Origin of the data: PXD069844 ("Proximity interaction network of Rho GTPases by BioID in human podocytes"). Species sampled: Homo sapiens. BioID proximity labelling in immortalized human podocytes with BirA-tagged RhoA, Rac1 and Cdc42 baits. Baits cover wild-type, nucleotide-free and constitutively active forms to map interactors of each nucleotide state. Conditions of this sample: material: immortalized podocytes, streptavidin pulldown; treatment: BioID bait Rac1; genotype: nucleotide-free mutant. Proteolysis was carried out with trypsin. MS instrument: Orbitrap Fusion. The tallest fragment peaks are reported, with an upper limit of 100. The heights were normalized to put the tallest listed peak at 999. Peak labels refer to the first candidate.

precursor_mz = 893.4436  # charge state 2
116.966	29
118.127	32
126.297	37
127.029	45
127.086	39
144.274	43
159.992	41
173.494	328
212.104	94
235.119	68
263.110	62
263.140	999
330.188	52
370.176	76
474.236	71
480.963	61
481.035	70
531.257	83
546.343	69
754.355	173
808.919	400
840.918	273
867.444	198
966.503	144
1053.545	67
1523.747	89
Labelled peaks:
mz,ion
263.140,y2+
474.236,y4+
531.257,y5+
754.355,b6+
867.444,b7+
966.503,b8+
1053.545,b9+
1523.747,b14+
212.104,int(PN)
235.119,int(PH)
546.343,int(PHVIV)
Suggested sequence: EYQPHVIVSTTGPNPF
How sure: 90%
Alternative assignments: none in contention
PTMs: none
Chemical formula: C82H120N20O25
Theoretical neutral mass: 1784.8733 Da
Precursor mass error: -0.4 ppm
Intensity explained: 56%
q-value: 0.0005
Protein: Alpha-adducin (ADD1, P35611)
Protein's organism: Homo sapiens
Observed mass: 1784.873 Da
Termini: one end was not made by the enzyme